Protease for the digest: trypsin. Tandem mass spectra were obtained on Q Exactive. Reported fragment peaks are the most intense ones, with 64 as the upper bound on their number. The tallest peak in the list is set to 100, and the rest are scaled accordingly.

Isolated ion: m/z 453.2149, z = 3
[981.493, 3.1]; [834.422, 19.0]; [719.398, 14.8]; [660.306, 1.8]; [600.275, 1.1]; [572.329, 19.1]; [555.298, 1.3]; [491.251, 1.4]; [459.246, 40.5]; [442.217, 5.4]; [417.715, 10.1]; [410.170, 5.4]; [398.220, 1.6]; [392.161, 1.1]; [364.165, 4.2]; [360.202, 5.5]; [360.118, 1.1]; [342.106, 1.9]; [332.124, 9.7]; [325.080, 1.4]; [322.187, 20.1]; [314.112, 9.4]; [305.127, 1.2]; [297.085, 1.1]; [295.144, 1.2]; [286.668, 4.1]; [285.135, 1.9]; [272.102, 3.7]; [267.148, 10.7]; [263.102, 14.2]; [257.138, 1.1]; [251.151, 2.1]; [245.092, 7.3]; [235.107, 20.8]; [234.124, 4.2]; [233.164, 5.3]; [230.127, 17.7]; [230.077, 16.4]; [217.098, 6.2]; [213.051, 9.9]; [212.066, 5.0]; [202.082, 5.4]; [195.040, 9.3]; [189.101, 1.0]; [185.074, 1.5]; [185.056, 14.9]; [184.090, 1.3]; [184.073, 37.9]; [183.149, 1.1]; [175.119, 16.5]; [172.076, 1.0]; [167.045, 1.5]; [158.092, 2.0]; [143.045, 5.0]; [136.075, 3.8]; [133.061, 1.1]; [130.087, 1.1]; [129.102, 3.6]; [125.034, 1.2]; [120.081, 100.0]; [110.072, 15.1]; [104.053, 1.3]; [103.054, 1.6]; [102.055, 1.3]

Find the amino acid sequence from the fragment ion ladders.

The precursor ion (m/z 453.2149, charge 3+) has a neutral mass of 1356.623 Da.

The y series is read from the C-terminus and starts from water plus a proton (19.018):
y1 175.119: +156.101 = R
y2 322.187: +147.068 = F
y3 459.246: +137.059 = H
y4 572.329: +113.083 = L/I
y5 719.398: +147.069 = F
y6 834.422: +115.024 = D
y7 981.493: +147.071 = F
From the final y ion to the whole peptide (MH+): 376.14 = a gap, left open

Combined: <376.14>FDFLHFR. These steps give only the mass of each gap. Leu and Ile weigh the same, so both are written L.

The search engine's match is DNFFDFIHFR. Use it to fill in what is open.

DNF weighs 376.138, for the gap of 376.14.
The peptide's calculated mass is 1356.625 Da.

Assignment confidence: confident, 99%
Identified fragments:
m/z 120.081: F immonium
m/z 459.246: y3
m/z 235.107: int. FD-28
m/z 322.187: y2
m/z 572.329: y4
m/z 834.422: y6
m/z 230.127: y3^2
m/z 175.119: y1
m/z 230.077: b2
m/z 110.072: H immonium
m/z 719.398: y5
m/z 263.102: int. FD
m/z 267.148: int. FF-28
m/z 417.715: y6^2
m/z 213.051: b2-17
m/z 360.202: y5^2
m/z 202.082: a2
m/z 442.217: y3-17
m/z 410.170: int. FFD
m/z 212.066: b2-18
m/z 286.668: y4^2
m/z 981.493: y7
m/z 251.151: int. IH
m/z 158.092: y1-17
m/z 285.135: int. HF
m/z 398.220: int. FIH
m/z 491.251: y7^2
m/z 555.298: y4-17
m/z 295.144: int. FF
m/z 360.118: b3-17
m/z 257.138: int. HF-28